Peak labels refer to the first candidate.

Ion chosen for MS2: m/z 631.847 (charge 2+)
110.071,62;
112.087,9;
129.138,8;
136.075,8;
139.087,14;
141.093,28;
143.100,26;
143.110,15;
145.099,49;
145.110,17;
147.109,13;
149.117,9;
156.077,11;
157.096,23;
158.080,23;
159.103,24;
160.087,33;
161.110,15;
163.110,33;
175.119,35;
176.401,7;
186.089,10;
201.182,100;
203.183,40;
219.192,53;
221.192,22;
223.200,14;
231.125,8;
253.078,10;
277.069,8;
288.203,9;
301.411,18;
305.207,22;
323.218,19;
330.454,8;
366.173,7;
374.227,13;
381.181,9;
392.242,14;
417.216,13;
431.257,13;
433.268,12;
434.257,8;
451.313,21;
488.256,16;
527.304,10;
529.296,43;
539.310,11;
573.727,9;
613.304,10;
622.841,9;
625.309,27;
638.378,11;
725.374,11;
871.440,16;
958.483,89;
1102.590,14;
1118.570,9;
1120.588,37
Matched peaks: 175.119 y1 | 417.216 y4 | 488.256 y5 | 625.309 y6 | 871.440 y8 | 392.242 b1 | 539.310 b2 | 638.378 b3 | 622.841 precursor-H2O++ | 110.071 imm H | 112.087 imm R-NH3
Possible peptides:
#1 [+304.2054]-SFVHAGQGR | 0.99
PTMs: an iTRAQ 8-plex tag on the N-terminus | Molecular formula: C48[13C]7H87N18[15N]O15 | Calculated mass: 1261.6834 Da | Bonds covered: 6 of 8 | Order not fixed by the main ion series: G6-G8

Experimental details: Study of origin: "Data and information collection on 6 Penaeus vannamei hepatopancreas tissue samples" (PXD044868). Organism of origin: Penaeus vannamei. Experimental condition: material: hepatopancreas; treatment: white spot syndrome virus infection; time: 12 h post infection. For digestion, trypsin was used. The data come from Q Exactive HF.